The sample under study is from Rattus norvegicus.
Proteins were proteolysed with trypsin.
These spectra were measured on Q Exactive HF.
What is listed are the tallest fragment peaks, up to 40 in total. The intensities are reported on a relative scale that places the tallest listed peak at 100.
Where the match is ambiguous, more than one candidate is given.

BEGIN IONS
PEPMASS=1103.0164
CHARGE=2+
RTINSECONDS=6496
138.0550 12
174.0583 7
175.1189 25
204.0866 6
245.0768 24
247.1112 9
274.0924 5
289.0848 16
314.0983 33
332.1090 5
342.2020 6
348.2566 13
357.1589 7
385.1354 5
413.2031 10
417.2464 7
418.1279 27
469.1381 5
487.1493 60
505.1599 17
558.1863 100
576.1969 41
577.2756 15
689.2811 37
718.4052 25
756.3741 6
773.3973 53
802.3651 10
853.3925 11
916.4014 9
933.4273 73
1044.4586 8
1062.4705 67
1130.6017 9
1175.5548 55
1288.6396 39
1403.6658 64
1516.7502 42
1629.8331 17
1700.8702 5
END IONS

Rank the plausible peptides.
[Acetyl]-MDESALLDLLEC[Carbamidomethyl]PVC[Carbamidomethyl]LER (very strong, 99%)

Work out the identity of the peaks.
174.0583 -> b1, 175.1189 -> y1, 245.0768 -> DE internal, 289.0848 -> b2, 314.0983 -> DES-H2O internal, 332.1090 -> DES internal, 342.2020 -> LLD internal, 357.1589 -> C[Carbamidomethyl]PV internal, 417.2464 -> y3, 418.1279 -> b3, 487.1493 -> b4-H2O, 505.1599 -> b4, 558.1863 -> b5-H2O, 576.1969 -> b5, 577.2756 -> y4, 689.2811 -> b6, 756.3741 -> y6-NH3, 773.3973 -> y6, 802.3651 -> b7, 916.4014 -> y7-NH3, 933.4273 -> y7, 1044.4586 -> y8-H2O, 1062.4705 -> y8, 1175.5548 -> y9, 1288.6396 -> y10, 1403.6658 -> y11, 1516.7502 -> y12, 1629.8331 -> y13, 1700.8702 -> y14